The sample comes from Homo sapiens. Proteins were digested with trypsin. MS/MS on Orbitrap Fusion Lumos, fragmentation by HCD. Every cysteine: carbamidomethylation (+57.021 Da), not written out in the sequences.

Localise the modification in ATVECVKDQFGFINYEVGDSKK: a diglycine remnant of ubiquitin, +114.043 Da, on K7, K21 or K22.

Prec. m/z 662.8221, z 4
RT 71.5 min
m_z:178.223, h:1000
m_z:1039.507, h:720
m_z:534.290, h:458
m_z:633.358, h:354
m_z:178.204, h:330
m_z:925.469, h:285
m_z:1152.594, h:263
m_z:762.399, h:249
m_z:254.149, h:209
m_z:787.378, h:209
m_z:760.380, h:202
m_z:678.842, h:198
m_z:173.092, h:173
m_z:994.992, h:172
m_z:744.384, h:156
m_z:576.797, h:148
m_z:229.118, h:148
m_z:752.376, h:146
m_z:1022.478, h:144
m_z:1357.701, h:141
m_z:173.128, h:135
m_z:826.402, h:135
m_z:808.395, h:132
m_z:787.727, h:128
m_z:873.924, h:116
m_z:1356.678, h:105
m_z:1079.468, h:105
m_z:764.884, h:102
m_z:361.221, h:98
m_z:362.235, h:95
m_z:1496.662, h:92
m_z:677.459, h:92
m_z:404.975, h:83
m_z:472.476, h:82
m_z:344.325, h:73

K7 is the modified position, so the peptide reads ATVECVK[GG]DQFGFINYEVGDSKK. For y5 at 534.290, y6 at 633.358 and y8 at 925.469, K7 gives a match and placement on K21 gives none. K7, not K22, is consistent with y5 at 534.290, y6 at 633.358 and y8 at 925.469.

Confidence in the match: 0.99
Labelled peaks:
b2: 173.09
int. VE: 229.12
b3-H2O: 254.15
y3: 362.24
y5: 534.29
y10(2+): 576.80
y6: 633.36
y12(2+): 678.84
y7-H2O: 744.38
y13(2+): 752.38
y7: 762.40
y15(2+): 873.92
y8: 925.47
y16(2+): 994.99
y9-NH3: 1022.48
y9: 1039.51
y10: 1152.59
y12: 1356.68
b12: 1496.66